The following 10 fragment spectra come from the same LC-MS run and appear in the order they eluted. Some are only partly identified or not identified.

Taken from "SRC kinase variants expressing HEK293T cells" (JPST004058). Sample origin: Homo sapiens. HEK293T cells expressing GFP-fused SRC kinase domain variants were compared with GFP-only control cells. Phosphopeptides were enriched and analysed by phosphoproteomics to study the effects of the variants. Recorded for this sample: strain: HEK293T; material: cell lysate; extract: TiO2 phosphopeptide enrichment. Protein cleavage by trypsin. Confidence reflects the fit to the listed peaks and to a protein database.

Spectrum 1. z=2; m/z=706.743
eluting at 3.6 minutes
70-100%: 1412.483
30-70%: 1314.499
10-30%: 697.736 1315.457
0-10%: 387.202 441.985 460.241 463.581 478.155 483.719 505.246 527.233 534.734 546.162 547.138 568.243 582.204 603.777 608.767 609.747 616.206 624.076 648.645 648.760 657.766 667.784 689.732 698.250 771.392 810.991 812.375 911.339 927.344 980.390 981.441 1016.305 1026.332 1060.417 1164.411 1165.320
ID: YSHS[Phospho]GSSS[Phospho]PDTK - 0.30 or YSHS[Phospho]GSS[Phospho]SPDTK - 0.10 or YS[Phospho]HSGSSS[Phospho]PDTK - 0.10 or YSHS[Phospho]GS[Phospho]SSPDTK - 0.05
Positional isomers that this scan does not fully resolve.
What each peak is under the best match:
460.24: y4
616.21: y11-H2O++
657.77: p-H3PO4++
697.74: p-H2O++
927.34: y9-H3PO4
1165.32: b10
1412.48: p

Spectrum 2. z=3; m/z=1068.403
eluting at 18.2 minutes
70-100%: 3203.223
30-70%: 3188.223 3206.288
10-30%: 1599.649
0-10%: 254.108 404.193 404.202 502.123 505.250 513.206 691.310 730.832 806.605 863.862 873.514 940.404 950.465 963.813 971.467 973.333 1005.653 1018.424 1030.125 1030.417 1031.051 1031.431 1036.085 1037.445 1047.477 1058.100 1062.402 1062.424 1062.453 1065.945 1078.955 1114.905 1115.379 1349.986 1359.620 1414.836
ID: HSSNSSSGPVS[Phospho]SSSATQSSSSDVDS[Phospho]DATPC[Carbamidomethyl]K - 0.05 or HSSNSSSGPVSSSSATQS[Phospho]SSSDVDS[Phospho]DATPC[Carbamidomethyl]K - 0.05 or HSSNSSSGPVSS[Phospho]SSATQSSSSDVDS[Phospho]DATPC[Carbamidomethyl]K - 0.05 or HSSNSSSGPVSSSSATQSS[Phospho]SSDVDS[Phospho]DATPC[Carbamidomethyl]K - 0.05
Positional isomers that this scan does not fully resolve.
What each peak is under the best match:
404.19: y3
505.25: y4
513.21: b5
691.31: y6
940.40: b10
973.33: y8
1062.40: p-H2O+++
1349.99: b27++

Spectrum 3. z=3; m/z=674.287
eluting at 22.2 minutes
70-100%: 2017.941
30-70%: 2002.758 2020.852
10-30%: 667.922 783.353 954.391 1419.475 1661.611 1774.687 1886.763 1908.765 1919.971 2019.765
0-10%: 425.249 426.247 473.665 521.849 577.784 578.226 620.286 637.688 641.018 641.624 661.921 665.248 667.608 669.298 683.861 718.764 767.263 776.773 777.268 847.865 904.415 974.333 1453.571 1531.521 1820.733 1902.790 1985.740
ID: ISY[Phospho]QRDSDENLTDAEGK - 0.40 or ISYQRDS[Phospho]DENLTDAEGK - 0.15
Positional isomers that this scan does not fully resolve.
What each peak is under the best match:
620.29: y6
641.62: p-H3PO4+++
954.39: y16++
1820.73: y15
2020.85: p

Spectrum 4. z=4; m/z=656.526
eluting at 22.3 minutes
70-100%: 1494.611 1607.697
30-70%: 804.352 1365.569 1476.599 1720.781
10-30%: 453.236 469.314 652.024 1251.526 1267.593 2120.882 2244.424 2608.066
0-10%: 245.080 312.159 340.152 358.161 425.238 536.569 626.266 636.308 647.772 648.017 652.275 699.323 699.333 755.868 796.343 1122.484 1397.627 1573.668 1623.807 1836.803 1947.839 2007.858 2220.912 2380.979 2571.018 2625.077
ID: QNGSNDSDRY[Phospho]SDNEEDSKIELK - 0.40 or QNGSNDSDRYSDNEEDS[Phospho]KIELK - 0.10
Positional isomers that this scan does not fully resolve.
What each peak is under the best match:
652.02: p-H2O++++
652.28: p-NH3++++
2007.86: y16
2380.98: y20

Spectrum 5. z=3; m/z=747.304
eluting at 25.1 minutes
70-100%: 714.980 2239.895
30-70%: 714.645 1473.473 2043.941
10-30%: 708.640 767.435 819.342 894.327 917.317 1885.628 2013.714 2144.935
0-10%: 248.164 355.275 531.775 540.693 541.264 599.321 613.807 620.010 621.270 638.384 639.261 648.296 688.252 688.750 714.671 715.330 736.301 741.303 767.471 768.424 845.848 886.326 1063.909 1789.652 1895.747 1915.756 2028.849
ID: LLKPGEEPS[Phospho]EYT[Phospho]DEEDTK - 0.85 or LLKPGEEPS[Phospho]EY[Phospho]TDEEDTK - 0.10
Positional isomers that this scan does not fully resolve.
Backbone bonds with an ion: 10 of 17
What each peak is under the best match:
248.16: y2
355.28: b3
531.78: b10-H3PO4++
540.69: y8++
621.27: y5
638.38: b6
688.25: y11-H3PO4++
714.65: p-H3PO4+++
714.98: p-H3PO4+++ isotope
736.30: y6
741.30: p-H2O+++
767.44: b7
819.34: y7-H3PO4
894.33: y15-H3PO4++
917.32: y7
1063.91: y17++
1473.47: y11
1885.63: y15
1915.76: y16-H3PO4
2013.71: y16
2028.85: y17-H3PO4
2239.90: p

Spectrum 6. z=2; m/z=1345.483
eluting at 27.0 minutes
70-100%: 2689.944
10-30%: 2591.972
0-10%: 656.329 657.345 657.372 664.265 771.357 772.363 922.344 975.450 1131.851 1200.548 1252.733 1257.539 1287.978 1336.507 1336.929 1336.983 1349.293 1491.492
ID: NYAGEEEEEGSGS[Phospho]S[Phospho]EGFDPPATDR - 0.20 or NYAGEEEEEGS[Phospho]GSS[Phospho]EGFDPPATDR - 0.20 or NYAGEEEEEGS[Phospho]GS[Phospho]SEGFDPPATDR - 0.20
Positional isomers that this scan does not fully resolve.
What each peak is under the best match:
656.33: y6
664.27: b6
771.36: y7
922.34: b8
975.45: y9
1336.98: p-NH3++
2689.94: p

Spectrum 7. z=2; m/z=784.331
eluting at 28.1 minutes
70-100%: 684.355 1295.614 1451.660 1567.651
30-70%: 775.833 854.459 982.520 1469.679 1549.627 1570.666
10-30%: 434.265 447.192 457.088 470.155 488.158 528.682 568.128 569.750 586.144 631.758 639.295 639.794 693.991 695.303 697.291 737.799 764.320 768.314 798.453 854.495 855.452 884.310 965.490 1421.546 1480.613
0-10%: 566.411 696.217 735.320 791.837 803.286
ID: SSS[Phospho]DEQGLSYSSLK - 0.85 or SS[Phospho]SDEQGLSYSSLK - 0.10
Positional isomers that this scan does not fully resolve.
Backbone bonds with an ion: 8 of 13
What each peak is under the best match:
434.27: y4
457.09: b4
488.16: b5-H3PO4
568.13: b5-H2O
586.14: b5
684.36: y6
697.29: y12++
854.46: y8
884.31: b8
965.49: y9-NH3
982.52: y9
1295.61: y12-H3PO4
1421.55: b13
1480.61: y13
1567.65: p

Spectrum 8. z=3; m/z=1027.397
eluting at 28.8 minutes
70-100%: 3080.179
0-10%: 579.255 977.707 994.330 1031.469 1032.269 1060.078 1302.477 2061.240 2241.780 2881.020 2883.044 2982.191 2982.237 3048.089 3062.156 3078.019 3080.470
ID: VVDYSQFQESDDADEDY[Phospho]GRDSGPPT[Phospho]K - 0.15 or VVDYSQFQES[Phospho]DDADEDY[Phospho]GRDSGPPTK - 0.15 or VVDYSQFQES[Phospho]DDADEDYGRDS[Phospho]GPPTK - 0.10 or VVDYSQFQES[Phospho]DDADEDYGRDSGPPT[Phospho]K - 0.05
Positional isomers that this scan does not fully resolve.
What each peak is under the best match:
579.26: y5
1302.48: y22++
2241.78: y19
3080.18: p

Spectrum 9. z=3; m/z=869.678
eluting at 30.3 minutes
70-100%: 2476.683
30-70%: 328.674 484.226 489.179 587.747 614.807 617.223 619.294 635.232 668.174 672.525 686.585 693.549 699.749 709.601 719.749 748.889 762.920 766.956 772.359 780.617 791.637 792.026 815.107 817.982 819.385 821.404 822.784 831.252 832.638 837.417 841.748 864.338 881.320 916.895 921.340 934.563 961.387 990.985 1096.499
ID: KLSSSS[Phospho]EPY[Phospho]EEDEFNDDQSIK - 0.15 or KLSSS[Phospho]SEPY[Phospho]EEDEFNDDQSIK - 0.10 or KLSS[Phospho]SSEPY[Phospho]EEDEFNDDQSIK - 0.10 or KLS[Phospho]SSSEPY[Phospho]EEDEFNDDQSIK - 0.05
Positional isomers that this scan does not fully resolve.
What each peak is under the best match:
819.39: y7

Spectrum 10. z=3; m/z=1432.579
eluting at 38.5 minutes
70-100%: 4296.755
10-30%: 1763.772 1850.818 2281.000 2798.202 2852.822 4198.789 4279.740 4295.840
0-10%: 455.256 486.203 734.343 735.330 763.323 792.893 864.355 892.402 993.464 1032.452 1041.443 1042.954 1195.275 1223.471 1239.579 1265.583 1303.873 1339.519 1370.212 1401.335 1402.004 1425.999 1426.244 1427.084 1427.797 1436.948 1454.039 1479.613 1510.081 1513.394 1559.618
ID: LSSSEETESTQC[Carbamidomethyl]C[Carbamidomethyl]PGS[Phospho]PVAQTESPC[Carbamidomethyl]DLSSIVEEENTDR - 0.50
What each peak is:
763.32: y6
1032.45: y18-NH3++
1339.52: b12
1763.77: y15
1850.82: y16